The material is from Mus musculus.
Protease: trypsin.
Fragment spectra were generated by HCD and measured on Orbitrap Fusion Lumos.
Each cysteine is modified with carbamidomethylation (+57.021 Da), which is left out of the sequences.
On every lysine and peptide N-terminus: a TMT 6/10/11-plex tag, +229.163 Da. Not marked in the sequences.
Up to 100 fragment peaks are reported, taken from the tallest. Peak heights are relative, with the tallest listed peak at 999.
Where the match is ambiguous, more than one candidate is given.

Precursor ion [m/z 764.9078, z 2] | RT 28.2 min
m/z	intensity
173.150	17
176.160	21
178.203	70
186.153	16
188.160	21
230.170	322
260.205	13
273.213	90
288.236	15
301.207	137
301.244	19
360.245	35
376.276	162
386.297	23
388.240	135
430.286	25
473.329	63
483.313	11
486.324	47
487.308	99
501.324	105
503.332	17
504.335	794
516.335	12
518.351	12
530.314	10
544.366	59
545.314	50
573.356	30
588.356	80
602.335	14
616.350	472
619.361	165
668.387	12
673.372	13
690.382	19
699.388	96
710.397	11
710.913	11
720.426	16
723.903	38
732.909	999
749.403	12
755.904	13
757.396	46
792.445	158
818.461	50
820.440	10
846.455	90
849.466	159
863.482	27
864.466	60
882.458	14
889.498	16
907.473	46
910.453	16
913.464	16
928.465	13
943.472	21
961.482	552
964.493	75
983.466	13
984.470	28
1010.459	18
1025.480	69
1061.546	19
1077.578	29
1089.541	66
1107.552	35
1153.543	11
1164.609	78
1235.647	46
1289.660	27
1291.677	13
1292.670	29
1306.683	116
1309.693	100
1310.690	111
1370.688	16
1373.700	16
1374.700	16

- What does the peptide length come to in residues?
  It contains 9 residues.

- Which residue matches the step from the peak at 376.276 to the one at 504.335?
  With a residue mass of 128.059, glutamine (Q) matches the gap of 128.059.

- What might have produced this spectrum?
  1. ASLDM(ox)FN(deam)QK - 99%

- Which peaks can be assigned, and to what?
  376.276 -> y1 | 504.335 -> y2 | 619.361 -> y3 | 913.464 -> y5 | 301.207 -> b1 | 388.240 -> b2 | 501.324 -> b3 | 616.350 -> b4 | 910.453 -> b6 | 1025.480 -> b7 | 1153.543 -> b8 | 486.324 -> y2-H2O | 487.308 -> y2-NH3 | 602.335 -> y3-NH3 | 749.403 -> y4-NH3 | 849.466 -> y5-CH4SO | 964.493 -> y6-CH4SO | 1077.578 -> y7-CH4SO | 1164.609 -> y8-CH4SO | 483.313 -> b3-H2O | 699.388 -> b5-CH4SO | 846.455 -> b6-CH4SO | 961.482 -> b7-CH4SO | 1089.541 -> b8-CH4SO | 273.213 -> a1 | 360.245 -> a2 | 473.329 -> a3 | 588.356 -> a4 | 882.458 -> a6 | 732.909 -> precursor-CH4SO 2+ | 755.904 -> precursor-H2O 2+ | 230.170 -> tag ion

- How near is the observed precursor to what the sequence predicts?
  From the calculated m/z, 764.9077, an error of +0.1 ppm follows.

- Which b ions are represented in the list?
  b1, b2, b3, b4, b6, b7 and b8.